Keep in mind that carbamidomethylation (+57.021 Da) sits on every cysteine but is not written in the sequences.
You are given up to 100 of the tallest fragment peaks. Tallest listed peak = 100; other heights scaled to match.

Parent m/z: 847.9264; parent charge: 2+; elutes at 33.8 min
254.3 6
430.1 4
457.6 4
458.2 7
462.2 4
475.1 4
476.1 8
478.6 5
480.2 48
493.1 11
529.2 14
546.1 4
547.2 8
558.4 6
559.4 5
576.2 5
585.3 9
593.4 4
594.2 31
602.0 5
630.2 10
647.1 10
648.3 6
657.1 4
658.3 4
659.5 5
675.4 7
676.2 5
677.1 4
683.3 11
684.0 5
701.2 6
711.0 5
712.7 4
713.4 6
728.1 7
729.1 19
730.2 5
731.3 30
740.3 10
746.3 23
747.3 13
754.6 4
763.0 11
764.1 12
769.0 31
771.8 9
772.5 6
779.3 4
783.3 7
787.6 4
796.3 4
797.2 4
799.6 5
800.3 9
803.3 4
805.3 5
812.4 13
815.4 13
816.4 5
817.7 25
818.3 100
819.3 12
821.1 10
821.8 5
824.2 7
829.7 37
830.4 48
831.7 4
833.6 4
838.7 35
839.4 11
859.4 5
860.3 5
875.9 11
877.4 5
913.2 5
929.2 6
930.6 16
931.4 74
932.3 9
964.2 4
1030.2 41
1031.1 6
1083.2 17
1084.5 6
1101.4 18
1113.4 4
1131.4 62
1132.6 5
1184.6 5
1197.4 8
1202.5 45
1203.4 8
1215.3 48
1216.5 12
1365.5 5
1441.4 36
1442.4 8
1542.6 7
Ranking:
  ASGNYATVISHNPETK[Label:13C(6)] | 99%
Mods: a heavy SILAC label on K16; Error: +0.9 ppm; Intensity explained: 67%; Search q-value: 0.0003
Peaks accounted for:
y4-H2O: 462.2
b5-H2O: 475.1
b5-NH3: 476.1
y4: 480.2
b5: 493.1
b6-H2O: 546.1
b6-NH3: 547.2
y5-H2O: 576.2
y5: 594.2
b7-H2O: 647.1
y12 2+: 683.3
y6: 731.3
y13 2+: 740.3
b8-H2O: 746.3
b8-H2O M+1: 747.3
b8: 764.1
y14 2+: 769.0
b15 2+: 771.8
y7-H2O: 800.3
y15 2+: 812.4
y7: 818.3
y7 M+1: 819.3
parent-H2O 2+: 838.7
b9-H2O: 859.4
b9: 877.4
y8: 931.4
y8 M+1: 932.3
b10: 964.2
y9: 1030.2
y9 M+1: 1031.1
b11-H2O: 1083.2
b11-NH3: 1084.5
b11: 1101.4
y10-H2O: 1113.4
y10: 1131.4
y10 M+1: 1132.6
y11-H2O: 1184.6
b12-H2O: 1197.4
y11: 1202.5
y11 M+1: 1203.4
b12: 1215.3
b12 M+1: 1216.5
y12: 1365.5
b14: 1441.4
b14 M+1: 1442.4
b15: 1542.6

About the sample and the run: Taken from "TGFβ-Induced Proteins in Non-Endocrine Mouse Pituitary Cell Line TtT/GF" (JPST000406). Sample from Mus musculus. Sample details: strain: TtT/GF; material: cultured cells; silac mix: vehicle (light) and TGFβ (heavy); fraction: fraction 15. Enzyme: trypsin. Measurements were performed with LTQ Orbitrap as the instrument. Expect fragment mass errors of up to 0.5 m/z.